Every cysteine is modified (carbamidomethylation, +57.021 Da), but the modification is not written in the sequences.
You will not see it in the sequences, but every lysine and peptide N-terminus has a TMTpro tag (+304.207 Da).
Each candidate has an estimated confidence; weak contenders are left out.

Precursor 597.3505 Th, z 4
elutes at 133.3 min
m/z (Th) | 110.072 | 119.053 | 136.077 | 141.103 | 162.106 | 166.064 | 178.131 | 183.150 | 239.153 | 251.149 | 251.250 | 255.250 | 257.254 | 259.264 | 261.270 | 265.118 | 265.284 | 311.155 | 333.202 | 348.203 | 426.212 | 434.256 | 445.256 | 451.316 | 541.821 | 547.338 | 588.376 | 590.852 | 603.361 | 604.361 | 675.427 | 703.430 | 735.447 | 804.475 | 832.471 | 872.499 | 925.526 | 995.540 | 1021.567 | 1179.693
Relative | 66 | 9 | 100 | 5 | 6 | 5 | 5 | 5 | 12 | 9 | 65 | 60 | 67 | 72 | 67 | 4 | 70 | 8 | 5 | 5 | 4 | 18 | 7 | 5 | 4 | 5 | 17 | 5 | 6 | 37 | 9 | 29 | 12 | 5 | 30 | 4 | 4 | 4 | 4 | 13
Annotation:
- y1, 451.316
- y2, 588.376
- y3, 735.447
- y4, 872.499
- y6^2, 541.821
- y7, 1179.693
- b1, 434.256
- b2, 547.338
- b3, 604.361
- b4, 703.430
- b5, 832.471
- b6, 995.540
- a5, 804.475
- int(PLH), 348.203
- int(PPLH), 445.256
- Imm-H, 110.072
- Imm-Y, 136.077
Putative IDs:
1) ELGVEYVLPPLHFHK	99%
PTMs: only the fixed ones | Chemical formula: C102[13C]14H178N22[15N]4O27 | Intensity explained: 42% | Organism: Cricetulus griseus

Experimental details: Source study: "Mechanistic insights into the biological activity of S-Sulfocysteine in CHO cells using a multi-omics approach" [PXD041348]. The biological material was derived from Cricetulus griseus. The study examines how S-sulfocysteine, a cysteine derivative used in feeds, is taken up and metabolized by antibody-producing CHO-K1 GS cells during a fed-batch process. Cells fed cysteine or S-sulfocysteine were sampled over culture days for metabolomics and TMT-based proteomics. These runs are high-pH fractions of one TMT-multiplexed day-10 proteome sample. Sample details: run type: fraction series; strain: CHO-K1 GS; material: cells; extract: tryptic peptides, high pH reversed-phase fraction; fraction: fraction 4. The peptides result from digestion with trypsin. Acquisition instrument: timsTOF Pro.